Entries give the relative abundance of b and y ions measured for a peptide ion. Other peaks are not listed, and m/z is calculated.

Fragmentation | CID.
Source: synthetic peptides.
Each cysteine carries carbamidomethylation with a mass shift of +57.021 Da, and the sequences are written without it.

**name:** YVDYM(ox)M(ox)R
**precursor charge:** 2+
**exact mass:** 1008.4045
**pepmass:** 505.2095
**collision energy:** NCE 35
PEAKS
- 175.119 1 (y1+)
- 263.139 23 (b2+)
- 316.630 1 (y4++)
- 322.154 2 (y2+)
- 374.144 3 (y5++)
- 378.166 6 (b3+)
- 423.678 3 (y6++)
- 469.190 5 (y3+)
- 541.229 1 (b4+)
- 632.253 9 (y4+)
- 688.265 1 (b5+)
- 747.280 100 (y5+)
- 835.300 1 (b6+)
- 846.348 2 (y6+)

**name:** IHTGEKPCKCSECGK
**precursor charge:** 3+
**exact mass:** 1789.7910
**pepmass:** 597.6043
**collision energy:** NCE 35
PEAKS
- 204.134 1 (y2+)
- 251.150 22 (b2+)
- 352.198 3 (b3+)
- 364.165 4 (y3+)
- 434.686 1 (y7++)
- 462.224 1 (b8++)
- 493.208 1 (y4+)
- 526.271 1 (b9++)
- 538.262 1 (b5+)
- 563.228 4 (y9++)
- 627.275 5 (y10++)
- 666.357 1 (b6+)
- 691.797 2 (y11++)
- 714.324 1 (b12++)
- 720.307 24 (y12++)
- 740.270 2 (y6+)
- 763.410 1 (b7+)
- 770.831 100 (y13++)
- 794.339 2 (b13++)
- 822.850 3 (b14++)
- 839.361 1 (y14++)
- 868.365 1 (y7+)
- 1028.396 1 (y8+)
- 1051.535 1 (b9+)
- 1125.449 2 (y9+)

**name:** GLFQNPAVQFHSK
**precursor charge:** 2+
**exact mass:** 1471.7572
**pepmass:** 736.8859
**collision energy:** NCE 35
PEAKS
- 234.145 6 (y2+)
- 318.181 3 (b3+)
- 371.204 13 (y3+)
- 373.203 2 (y6++)
- 408.722 2 (y7++)
- 446.240 5 (b4+)
- 457.248 5 (y8++)
- 514.270 9 (y9++)
- 518.272 22 (y4+)
- 560.283 16 (b5+)
- 578.299 9 (y10++)
- 620.317 7 (b11++)
- 646.331 37 (y5+)
- 651.833 34 (y11++)
- 657.336 7 (b6+)
- 663.833 6 (b12++)
- 728.373 100 (b7+)
- 745.399 10 (y6+)
- 816.436 8 (y7+)
- 827.441 15 (b8+)
- 913.489 96 (y8+)
- 955.500 12 (b9+)
- 1027.532 40 (y9+)
- 1102.568 10 (b10+)
- 1155.591 9 (y10+)
- 1239.627 12 (b11+)
- 1302.659 2 (y11+)
- 1326.659 10 (b12+)

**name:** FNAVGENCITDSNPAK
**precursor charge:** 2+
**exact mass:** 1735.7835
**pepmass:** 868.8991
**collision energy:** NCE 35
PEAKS
- 262.119 8 (b2+)
- 315.203 14 (y3+)
- 333.156 19 (b3+)
- 429.246 5 (y4+)
- 432.224 11 (b4+)
- 489.246 2 (b5+)
- 516.278 17 (y5+)
- 560.259 1 (y10++)
- 618.288 4 (b6+)
- 624.780 1 (y11++)
- 631.305 19 (y6+)
- 653.291 4 (y12++)
- 702.825 24 (y13++)
- 732.331 48 (b7+)
- 732.352 48 (y7+)
- 738.343 47 (y14++)
- 845.436 12 (y8+)
- 892.362 3 (b8+)
- 1005.446 28 (b9+)
- 1005.467 28 (y9+)
- 1106.494 6 (b10+)
- 1119.510 29 (y10+)
- 1221.521 12 (b11+)
- 1248.552 12 (y11+)
- 1305.574 100 (y12+)
- 1308.552 3 (b12+)
- 1404.642 17 (y13+)
- 1422.595 15 (b13+)
- 1475.679 7 (y14+)
- 1519.648 1 (b14+)
- 1589.722 1 (y15+)
- 1590.685 3 (b15+)

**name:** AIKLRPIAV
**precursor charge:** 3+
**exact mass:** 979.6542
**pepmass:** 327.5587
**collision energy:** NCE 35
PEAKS
- 118.086 7 (y1+)
- 157.115 1 (b3++)
- 185.128 1 (b2+)
- 189.123 2 (y2+)
- 291.708 1 (b5++)
- 302.207 1 (y3+)
- 313.223 1 (b3+)
- 340.234 1 (b6++)
- 396.776 8 (b7++)
- 398.774 2 (y7++)
- 399.260 2 (y4+)
- 426.307 1 (b4+)
- 432.295 100 (b8++)
- 455.316 1 (y8++)
- 555.361 1 (y5+)
- 582.409 1 (b5+)
- 679.461 1 (b6+)

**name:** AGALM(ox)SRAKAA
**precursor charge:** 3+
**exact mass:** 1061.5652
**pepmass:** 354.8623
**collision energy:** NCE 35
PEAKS
- 129.066 7 (b2+)
- 145.097 1 (y3++)
- 161.092 1 (y2+)
- 200.103 3 (b3+)
- 258.666 1 (y5++)
- 302.182 4 (y6++)
- 313.187 5 (b4+)
- 360.224 1 (y4+)
- 375.700 13 (y7++)
- 387.700 1 (b8++)
- 432.242 26 (y8++)
- 451.747 5 (b9++)
- 460.222 2 (b5+)
- 467.761 98 (y9++)
- 487.266 13 (b10++)
- 496.271 100 (y10++)
- 516.325 1 (y5+)
- 547.254 1 (b6+)
- 603.357 1 (y6+)
- 703.356 1 (b7+)
- 750.393 1 (y7+)
- 774.393 1 (b8+)

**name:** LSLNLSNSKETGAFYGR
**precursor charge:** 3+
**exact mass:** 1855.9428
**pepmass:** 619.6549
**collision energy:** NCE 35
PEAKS
- 175.119 1 (y1+)
- 198.106 1 (y3++)
- 201.123 4 (b2+)
- 232.140 3 (y2+)
- 271.640 1 (y4++)
- 307.158 1 (y5++)
- 314.207 1 (b3+)
- 335.669 1 (y6++)
- 386.193 5 (y7++)
- 395.204 13 (y3+)
- 428.250 7 (b4+)
- 450.714 1 (y8++)
- 479.272 2 (b9++)
- 514.762 5 (y9++)
- 541.334 14 (b5+)
- 542.272 30 (y4+)
- 543.793 15 (b10++)
- 558.278 9 (y10++)
- 594.317 17 (b11++)
- 613.309 14 (y5+)
- 615.299 1 (y11++)
- 622.828 1 (b12++)
- 628.366 1 (b6+)
- 658.815 100 (y12++)
- 670.331 31 (y6+)
- 715.357 39 (y13++)
- 731.880 6 (b14++)
- 742.409 2 (b7+)
- 771.378 13 (y7+)
- 772.379 80 (y14++)
- 813.412 3 (b15++)
- 828.921 95 (y15++)
- 829.441 95 (b8+)
- 841.923 1 (b16++)
- 872.437 45 (y16++)
- 900.421 7 (y8+)
- 957.536 2 (b9+)
- 1028.516 1 (y9+)
- 1086.579 3 (b10+)
- 1115.548 1 (y10+)
- 1187.627 1 (b11+)
- 1229.591 1 (y11+)
- 1244.648 1 (b12+)
- 1315.685 1 (b13+)
- 1316.623 1 (y12+)

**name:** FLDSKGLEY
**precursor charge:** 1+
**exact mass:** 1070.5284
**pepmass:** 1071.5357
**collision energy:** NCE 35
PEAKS
- 311.124 1 (y2+)
- 376.187 5 (b3+)
- 424.208 1 (y3+)
- 463.219 11 (b4+)
- 481.229 1 (y4+)
- 591.314 17 (b5+)
- 609.324 13 (y5+)
- 648.335 14 (b6+)
- 696.356 35 (y6+)
- 761.419 52 (b7+)
- 811.383 14 (y7+)
- 890.462 100 (b8+)
- 924.467 1 (y8+)

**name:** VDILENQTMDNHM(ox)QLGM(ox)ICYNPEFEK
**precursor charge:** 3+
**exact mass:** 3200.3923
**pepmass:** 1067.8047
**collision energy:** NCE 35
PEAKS
- 325.163 1 (y5++)
- 328.187 10 (b3+)
- 423.224 17 (y3+)
- 441.271 7 (b4+)
- 543.732 6 (y8++)
- 552.266 10 (y4+)
- 570.313 26 (b5+)
- 600.274 4 (y9++)
- 649.319 100 (y5+)
- 684.356 11 (b6+)
- 702.302 7 (y11++)
- 758.844 10 (y12++)
- 763.362 49 (y6+)
- 779.337 7 (b13++)
- 812.415 25 (b7+)
- 843.367 29 (b14++)
- 896.391 18 (y14++)
- 899.909 46 (b15++)
- 913.463 12 (b8+)
- 926.425 38 (y7+)
- 928.419 19 (b16++)
- 964.921 18 (y15++)
- 1001.937 47 (b17++)
- 1021.942 57 (y16++)
- 1044.503 37 (b9+)
- 1058.479 9 (b18++)
- 1086.456 97 (y8+)
- 1138.494 24 (b19++)
- 1144.976 23 (y18++)
- 1159.530 11 (b10+)
- 1199.540 53 (y9+)
- 1220.026 23 (b20++)
- 1273.573 9 (b11+)
- 1277.047 17 (b21++)
- 1325.574 4 (b22++)
- 1346.576 17 (y10+)
- 1390.095 14 (b23++)
- 1403.597 76 (y11+)
- 1410.632 8 (b12+)
- 1463.629 10 (b24++)
- 1494.156 5 (y24++)
- 1516.681 20 (y12+)
- 1528.151 4 (b25++)
- 1551.669 3 (y25++)
- 1557.667 9 (b13+)
- 1644.740 1 (y13+)
- 1685.726 7 (b14+)
- 1791.775 1 (y14+)
- 1798.810 7 (b15+)
- 1855.831 3 (b16+)
- 1928.834 1 (y15+)

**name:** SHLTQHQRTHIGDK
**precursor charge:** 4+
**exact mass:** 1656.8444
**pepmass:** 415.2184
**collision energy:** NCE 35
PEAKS
- 131.574 1 (y2++)
- 147.113 5 (y1+)
- 190.440 1 (y5+++)
- 216.626 2 (y4++)
- 220.119 1 (b4++)
- 224.122 1 (y6+++)
- 225.098 30 (b2+)
- 262.140 1 (y2+)
- 276.156 1 (y7+++)
- 278.140 1 (b7+++)
- 284.148 4 (b5++)
- 285.156 1 (y5++)
- 318.842 9 (y8+++)
- 319.161 9 (y3+)
- 330.174 2 (b8+++)
- 335.680 1 (y6++)
- 338.182 8 (b3+)
- 352.677 8 (b6++)
- 364.528 10 (y9+++)
- 432.245 7 (y4+)
- 439.230 3 (b4+)
- 440.897 15 (y11+++)
- 447.237 3 (b11+++)
- 477.759 20 (y8++)
- 478.592 100 (y12+++)
- 504.587 69 (b13+++)
- 524.278 7 (y13+++)
- 545.281 2 (b9++)
- 546.289 10 (y9++)
- 567.289 4 (b5+)
- 569.304 1 (y5+)
- 610.318 3 (y10++)
- 613.810 8 (b10++)
- 660.842 5 (y11++)
- 670.352 1 (y6+)
- 670.353 1 (b11++)
- 698.863 1 (b12++)
- 704.347 1 (b6+)
- 717.384 1 (y12++)
- 826.453 1 (y7+)
- 832.406 1 (b7+)
- 954.512 1 (y8+)
- 1089.555 1 (b9+)

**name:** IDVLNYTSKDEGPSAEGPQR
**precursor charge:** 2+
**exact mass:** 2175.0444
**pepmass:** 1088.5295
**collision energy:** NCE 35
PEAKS
- 303.178 1 (y2+)
- 328.187 2 (b3+)
- 400.230 3 (y3+)
- 441.271 1 (b4+)
- 457.252 35 (y4+)
- 555.314 3 (b5+)
- 571.757 1 (y11++)
- 575.293 1 (b10++)
- 586.294 9 (y5+)
- 635.805 1 (y12++)
- 657.331 7 (y6+)
- 668.325 1 (b12++)
- 679.321 3 (y13++)
- 716.851 1 (b13++)
- 718.377 5 (b6+)
- 729.845 1 (y14++)
- 744.363 2 (y7+)
- 760.367 1 (b14++)
- 811.376 7 (y15++)
- 819.425 4 (b7+)
- 841.416 22 (y8+)
- 860.407 2 (b16++)
- 868.398 20 (y16++)
- 898.438 68 (y9+)
- 906.457 3 (b8+)
- 924.940 20 (y17++)
- 937.444 1 (b18++)
- 974.474 100 (y18++)
- 1001.474 1 (b19++)
- 1027.480 59 (y10+)
- 1034.552 5 (b9+)
- 1142.507 55 (y11+)
- 1149.579 29 (b10+)
- 1270.602 18 (y12+)
- 1278.621 25 (b11+)
- 1335.643 8 (b12+)
- 1357.634 44 (y13+)
- 1432.695 1 (b13+)
- 1458.682 44 (y14+)
- 1519.728 1 (b14+)
- 1590.765 2 (b15+)
- 1621.745 14 (y15+)
- 1719.807 17 (b16+)
- 1735.788 8 (y16+)
- 1776.829 1 (b17+)
- 1848.872 1 (y17+)
- 1873.881 1 (b18+)
- 1947.941 1 (y18+)

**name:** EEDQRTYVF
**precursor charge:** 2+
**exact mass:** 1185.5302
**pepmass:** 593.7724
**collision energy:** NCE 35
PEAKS
- 166.086 1 (y1+)
- 259.092 3 (b2+)
- 265.155 26 (y2+)
- 329.643 1 (b5++)
- 374.119 1 (b3+)
- 407.216 1 (y6++)
- 428.218 5 (y3+)
- 461.699 12 (b7++)
- 464.730 1 (y7++)
- 502.178 35 (b4+)
- 511.233 100 (b8++)
- 529.251 5 (y8++)
- 529.266 5 (y4+)
- 658.279 6 (b5+)
- 685.367 5 (y5+)
- 759.327 5 (b6+)
- 813.425 3 (y6+)
- 922.390 30 (b7+)
- 928.452 8 (y7+)
- 1021.458 29 (b8+)
- 1057.495 1 (y8+)